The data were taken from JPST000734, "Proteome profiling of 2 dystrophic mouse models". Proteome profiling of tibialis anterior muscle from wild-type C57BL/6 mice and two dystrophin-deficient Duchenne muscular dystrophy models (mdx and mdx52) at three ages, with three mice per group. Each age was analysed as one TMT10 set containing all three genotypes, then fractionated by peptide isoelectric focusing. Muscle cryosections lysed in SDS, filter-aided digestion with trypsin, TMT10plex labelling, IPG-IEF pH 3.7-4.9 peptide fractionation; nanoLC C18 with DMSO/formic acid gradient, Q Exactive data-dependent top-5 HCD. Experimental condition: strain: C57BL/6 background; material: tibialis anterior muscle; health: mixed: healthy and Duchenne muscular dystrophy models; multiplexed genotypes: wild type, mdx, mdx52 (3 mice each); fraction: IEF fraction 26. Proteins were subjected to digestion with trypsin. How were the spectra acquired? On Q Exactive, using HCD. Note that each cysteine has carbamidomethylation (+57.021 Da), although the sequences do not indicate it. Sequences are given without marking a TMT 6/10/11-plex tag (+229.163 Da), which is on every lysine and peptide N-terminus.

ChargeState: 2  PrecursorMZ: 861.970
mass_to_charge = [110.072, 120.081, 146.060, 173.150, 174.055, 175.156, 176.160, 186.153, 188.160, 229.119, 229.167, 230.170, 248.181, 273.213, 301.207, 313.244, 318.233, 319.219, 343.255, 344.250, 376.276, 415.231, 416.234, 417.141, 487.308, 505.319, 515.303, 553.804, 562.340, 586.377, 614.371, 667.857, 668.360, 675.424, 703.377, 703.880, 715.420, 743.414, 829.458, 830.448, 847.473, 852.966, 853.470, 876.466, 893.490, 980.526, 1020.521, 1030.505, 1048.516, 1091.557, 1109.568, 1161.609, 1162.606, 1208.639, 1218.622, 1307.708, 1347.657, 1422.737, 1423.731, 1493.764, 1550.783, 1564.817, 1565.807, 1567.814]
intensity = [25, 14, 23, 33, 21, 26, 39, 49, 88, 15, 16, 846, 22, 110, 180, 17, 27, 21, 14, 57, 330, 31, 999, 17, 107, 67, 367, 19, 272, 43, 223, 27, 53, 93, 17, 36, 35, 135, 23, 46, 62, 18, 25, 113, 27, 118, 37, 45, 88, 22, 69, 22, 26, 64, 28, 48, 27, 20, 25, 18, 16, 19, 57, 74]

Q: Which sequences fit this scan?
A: ADVVESW[+31.9898]IGEK
Confidence in the match: very likely, 90%

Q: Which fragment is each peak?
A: internal VE at 229.12, cleaved tag at 230.17, a1 at 273.21, b1 at 301.21, y1 at 376.28, b2 at 416.23, a3 at 487.31, y2 at 505.32, b3 at 515.30, y3 at 562.34, a4 at 586.38, b4 at 614.37, y4 at 675.42, a5 at 715.42, b5 at 743.41, b6 at 830.45, parent-H2O++ at 852.97, parent-H2O++ M+1 at 853.47, y5-NH3 at 876.47, y5 at 893.49, y6 at 980.53, a7 at 1020.52, b7-H2O at 1030.51, b7 at 1048.52, y7-H2O at 1091.56, y7 at 1109.57, b8 at 1161.61, b8 M+1 at 1162.61, y8 at 1208.64, b9 at 1218.62, y9 at 1307.71, b10 at 1347.66, y10 at 1422.74, y10 M+1 at 1423.73